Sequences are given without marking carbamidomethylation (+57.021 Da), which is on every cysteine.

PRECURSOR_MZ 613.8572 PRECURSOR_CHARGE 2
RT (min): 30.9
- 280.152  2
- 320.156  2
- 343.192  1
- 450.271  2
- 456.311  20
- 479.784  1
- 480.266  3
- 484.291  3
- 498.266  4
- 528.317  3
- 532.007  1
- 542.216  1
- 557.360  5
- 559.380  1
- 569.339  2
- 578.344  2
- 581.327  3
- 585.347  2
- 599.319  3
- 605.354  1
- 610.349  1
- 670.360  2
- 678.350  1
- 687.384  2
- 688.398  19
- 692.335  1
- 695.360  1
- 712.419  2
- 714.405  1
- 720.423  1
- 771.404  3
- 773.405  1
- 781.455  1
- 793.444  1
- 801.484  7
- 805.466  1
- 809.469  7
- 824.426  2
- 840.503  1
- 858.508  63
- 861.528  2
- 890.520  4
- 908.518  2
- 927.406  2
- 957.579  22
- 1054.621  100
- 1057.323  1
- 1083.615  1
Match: ATPVGLMTPIVK
Chance of being right: 99%
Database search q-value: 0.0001
Source protein: Acetyltransferase component of pyruvate dehydrogenase complex (PDIGIT_LOCUS283, A0A9W4U2Q0)
Location: 354-365
Organism: Periconia digitata
Identified fragments:
1054.621 → y10
858.508 → y8
957.579 → y9
456.311 → y4
688.398 → y6
801.484 → y7
557.360 → y5
599.319 → int. PVGLMT
771.404 → b8
578.344 → y11(2+)
569.339 → y11-H2O(2+)
670.360 → b7
605.354 → precursor-NH3(2+)
840.503 → y8-H2O

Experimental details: This one is from Periconia digitata. Recorded for this sample: strain: Y3 (CNCM I-4278); material: mycelium. Digestion protease: trypsin. Acquired on timsTOF Pro.